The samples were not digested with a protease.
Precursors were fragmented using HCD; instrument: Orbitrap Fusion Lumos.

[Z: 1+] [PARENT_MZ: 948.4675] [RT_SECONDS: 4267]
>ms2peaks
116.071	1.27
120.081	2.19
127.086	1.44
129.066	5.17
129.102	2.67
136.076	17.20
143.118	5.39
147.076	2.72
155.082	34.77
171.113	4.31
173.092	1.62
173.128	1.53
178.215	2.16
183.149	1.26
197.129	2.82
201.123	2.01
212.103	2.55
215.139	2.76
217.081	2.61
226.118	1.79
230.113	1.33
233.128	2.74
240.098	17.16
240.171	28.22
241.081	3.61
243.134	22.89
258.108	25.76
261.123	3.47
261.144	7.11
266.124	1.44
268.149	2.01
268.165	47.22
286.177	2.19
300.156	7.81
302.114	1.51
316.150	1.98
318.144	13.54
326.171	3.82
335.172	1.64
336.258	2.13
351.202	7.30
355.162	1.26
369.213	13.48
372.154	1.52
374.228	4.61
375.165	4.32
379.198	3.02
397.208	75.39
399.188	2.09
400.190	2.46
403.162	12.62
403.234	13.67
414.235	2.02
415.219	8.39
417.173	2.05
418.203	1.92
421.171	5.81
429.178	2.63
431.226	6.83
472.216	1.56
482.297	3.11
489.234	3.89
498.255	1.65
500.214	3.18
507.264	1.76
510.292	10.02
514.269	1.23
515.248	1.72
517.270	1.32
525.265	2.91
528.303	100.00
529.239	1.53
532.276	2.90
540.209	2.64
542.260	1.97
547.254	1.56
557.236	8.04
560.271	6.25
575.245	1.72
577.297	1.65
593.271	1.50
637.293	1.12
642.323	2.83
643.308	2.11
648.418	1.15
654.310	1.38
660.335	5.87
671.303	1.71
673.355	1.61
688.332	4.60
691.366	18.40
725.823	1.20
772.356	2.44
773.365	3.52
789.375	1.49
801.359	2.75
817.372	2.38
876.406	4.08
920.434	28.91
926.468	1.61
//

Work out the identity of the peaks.
y2 261.144
y3 374.228
y5 528.303
y6 691.366
b2 258.108
b3 421.171
b5 575.245
b6 688.332
b7 817.372
y2-18 243.134
y5-18 510.292
y6-18 673.355
b4-18 500.214
b5-18 557.236
b6-17 671.303
a2 230.113
a5 547.254
a6 660.335
a7 789.375
int(PGI) 268.165
int(GIE) 300.156
int(YPG) 318.144
int(PGIE) 397.208
int(YPGI) 431.226
Y immonium 136.076

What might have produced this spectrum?
1) EQYPGIEI (prob. 0.99)

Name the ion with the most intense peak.
Peak m/z 528.303 -> y5: the last 5 residues (PGIEI), charge 1+.

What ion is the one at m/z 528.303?
m/z 528.303, ion y5, the last 5 residues (PGIEI), charge 1+.